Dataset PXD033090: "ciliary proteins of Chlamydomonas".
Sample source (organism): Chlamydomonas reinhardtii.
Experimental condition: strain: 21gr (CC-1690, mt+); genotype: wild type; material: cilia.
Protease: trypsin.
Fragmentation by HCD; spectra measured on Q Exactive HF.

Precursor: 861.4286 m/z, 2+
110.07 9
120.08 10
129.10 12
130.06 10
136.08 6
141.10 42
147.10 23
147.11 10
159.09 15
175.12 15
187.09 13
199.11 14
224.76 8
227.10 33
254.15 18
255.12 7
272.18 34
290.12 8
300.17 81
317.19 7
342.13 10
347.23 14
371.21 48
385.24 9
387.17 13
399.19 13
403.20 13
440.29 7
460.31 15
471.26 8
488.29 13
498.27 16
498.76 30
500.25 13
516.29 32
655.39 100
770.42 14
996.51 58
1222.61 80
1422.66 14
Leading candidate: LWAEPEPEDPAAVAAR
Assignment confidence: very high
Modified residues: none
Theoretical neutral mass: 1720.8420 Da
Bond coverage: 8 of 15
Protein match: Uncharacterized protein (CHLRE_07g354850v5, A0A2K3DLM1)
Species: Chlamydomonas reinhardtii
Neutral mass: 1720.843 Da
Residues the ladder does not order: L1-W2, P5-E6, P7-E8, P10-V13
Fragment ions: 655.39 y7; 300.17 b2; 1222.61 y12; 996.51 y10; 371.21 b3; 272.18 a2; 227.10 int EP; 498.76 y10 2+; 159.09 imm. W; 175.12 y1; 199.11 int EP-CO; 770.42 y8; 387.17 int WAE; 500.25 b4; 342.13 int PED; 317.19 y3